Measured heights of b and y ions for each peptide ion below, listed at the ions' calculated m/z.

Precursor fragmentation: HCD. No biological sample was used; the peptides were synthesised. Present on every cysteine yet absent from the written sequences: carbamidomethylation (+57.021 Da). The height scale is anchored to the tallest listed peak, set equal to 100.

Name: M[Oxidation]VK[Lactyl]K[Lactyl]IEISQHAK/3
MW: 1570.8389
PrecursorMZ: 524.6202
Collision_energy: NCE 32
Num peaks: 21
147.113 100 y1
224.117 1 b3^2+
247.111 1 b2
324.175 1 b4^2+
342.195 1 y6^2+
355.209 15 y3
445.239 1 b6^2+
447.227 11 b3
463.259 3 y8^2+
501.781 9 b7^2+
545.297 1 b8^2+
563.317 6 y9^2+
570.299 25 y5
647.343 18 b4
663.375 17 y10^2+
677.855 1 b10^2+
683.383 33 y6
760.427 4 b5
812.426 10 y7
889.470 5 b6
925.510 4 y8

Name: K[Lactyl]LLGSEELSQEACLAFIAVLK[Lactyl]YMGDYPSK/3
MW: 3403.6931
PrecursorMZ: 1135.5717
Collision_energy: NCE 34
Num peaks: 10
147.113 48 y1
234.145 57 y2
314.207 62 b2
331.198 14 y3
484.313 21 b4
700.388 21 b6
797.350 100 y7
829.430 17 b7
852.439 16 y14^2+
1232.100 28 y21^2+

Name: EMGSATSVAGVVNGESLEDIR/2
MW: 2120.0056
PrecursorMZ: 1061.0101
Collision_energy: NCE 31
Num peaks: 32
175.119 23 y1
261.090 3 b2
288.203 70 y2
403.230 12 y3
405.144 9 b4
476.181 13 b5
532.273 9 y4
577.229 8 b6
645.357 5 y5
664.261 12 b7
729.383 2 y14^2+
732.389 19 y6
763.329 5 b8
823.423 1 y16^2+
834.366 5 b9
861.431 11 y7
891.388 3 b10
918.453 31 y8
990.456 8 b11
1032.496 60 y9
1089.525 6 b12
1131.564 74 y10
1203.567 1 b13
1230.632 18 y11
1287.654 100 y12
1358.691 89 y13
1457.759 32 y14
1476.663 1 b16
1544.792 24 y15
1645.839 9 y16
1716.876 2 y17
1946.901 1 b20

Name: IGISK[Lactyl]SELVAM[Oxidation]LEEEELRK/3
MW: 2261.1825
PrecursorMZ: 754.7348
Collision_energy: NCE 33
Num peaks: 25
147.113 59 y1
171.113 55 b2
284.197 17 b3
303.214 13 y2
371.229 17 b4
416.298 26 y3
466.738 16 y7^2+
545.341 21 y4
596.798 15 y9^2+
674.383 34 y5
681.850 14 y11^2+
787.420 43 b7
803.426 63 y6
846.430 83 y14^2+
900.504 26 b8
932.468 100 y7
990.004 50 y16^2+
999.572 19 b9
1045.552 73 y8
1046.546 38 y17^2+
1070.609 19 b10
1075.057 19 y18^2+
1192.588 29 y9
1263.625 87 y10
1362.693 20 y11

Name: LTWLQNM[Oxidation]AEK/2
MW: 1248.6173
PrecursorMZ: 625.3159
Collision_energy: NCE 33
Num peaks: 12
147.113 23 y1
215.139 40 b2
347.193 8 y3
401.218 10 b3
425.210 5 y7^2+
494.228 13 y4
518.250 6 y8^2+
608.271 40 y5
736.329 80 y6
849.413 100 y7
1035.493 48 y8
1136.541 11 y9

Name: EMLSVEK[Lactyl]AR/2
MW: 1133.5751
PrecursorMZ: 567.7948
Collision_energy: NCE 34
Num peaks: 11
175.119 22 y1
246.156 6 y2
261.090 22 b2
337.695 2 y5^2+
374.174 2 b3
446.272 13 y3
575.315 49 y4
674.383 35 y5
761.415 100 y6
874.499 47 y7
1005.540 1 y8

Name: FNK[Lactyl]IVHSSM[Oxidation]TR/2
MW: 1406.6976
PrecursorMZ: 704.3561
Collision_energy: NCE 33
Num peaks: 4
175.119 28 y1
462.235 100 b3
734.325 56 y6
833.393 56 y7

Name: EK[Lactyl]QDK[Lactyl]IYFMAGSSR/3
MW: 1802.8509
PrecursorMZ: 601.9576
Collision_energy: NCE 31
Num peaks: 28
136.073 100 imm. Y
175.119 11 y1
203.606 1 y4^2+
262.151 2 y2
304.645 1 y6^2+
330.166 6 b2
349.183 4 y3
378.179 2 y7^2+
387.187 7 b5^2+
406.204 46 y4
443.729 3 b6^2+
458.225 6 b3
477.242 75 y5
516.253 1 y9^2+
525.261 3 b7^2+
573.251 8 b4
598.795 1 b8^2+
608.282 59 y6
664.316 1 b9^2+
728.345 1 b11^2+
755.350 59 y7
773.368 30 b5
886.452 24 b6
918.414 32 y8
1031.498 5 y9
1049.515 11 b7
1196.583 3 b8
1327.624 1 b9